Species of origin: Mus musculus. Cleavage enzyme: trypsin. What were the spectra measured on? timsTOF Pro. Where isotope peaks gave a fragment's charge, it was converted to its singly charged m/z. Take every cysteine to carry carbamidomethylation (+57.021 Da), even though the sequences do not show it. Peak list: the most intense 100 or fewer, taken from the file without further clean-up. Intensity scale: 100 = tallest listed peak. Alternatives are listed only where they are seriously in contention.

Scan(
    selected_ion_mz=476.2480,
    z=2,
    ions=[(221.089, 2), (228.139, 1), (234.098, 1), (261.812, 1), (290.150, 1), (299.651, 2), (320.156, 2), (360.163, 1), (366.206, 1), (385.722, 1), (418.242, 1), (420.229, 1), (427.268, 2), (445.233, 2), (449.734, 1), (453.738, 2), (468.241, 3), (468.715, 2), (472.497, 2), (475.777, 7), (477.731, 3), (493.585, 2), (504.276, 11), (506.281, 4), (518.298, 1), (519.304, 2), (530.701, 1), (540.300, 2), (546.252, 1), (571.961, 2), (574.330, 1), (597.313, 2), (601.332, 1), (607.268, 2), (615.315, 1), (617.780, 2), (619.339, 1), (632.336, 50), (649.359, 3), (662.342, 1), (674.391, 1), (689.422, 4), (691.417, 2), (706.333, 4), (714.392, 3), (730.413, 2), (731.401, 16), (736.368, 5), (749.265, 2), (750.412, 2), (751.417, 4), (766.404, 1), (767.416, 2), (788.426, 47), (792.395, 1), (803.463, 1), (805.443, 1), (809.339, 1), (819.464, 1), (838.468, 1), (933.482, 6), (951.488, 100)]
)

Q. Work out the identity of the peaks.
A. 221.089 b2, 290.150 y2, 320.156 b3, 366.206 y5 2+, 504.276 y3, 615.315 y4-NH3, 632.336 y4, 662.342 b5, 714.392 y5-NH3, 731.401 y5, 788.426 y6, 951.488 precursor

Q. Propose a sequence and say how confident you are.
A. YGVQK(hib)DR, 90%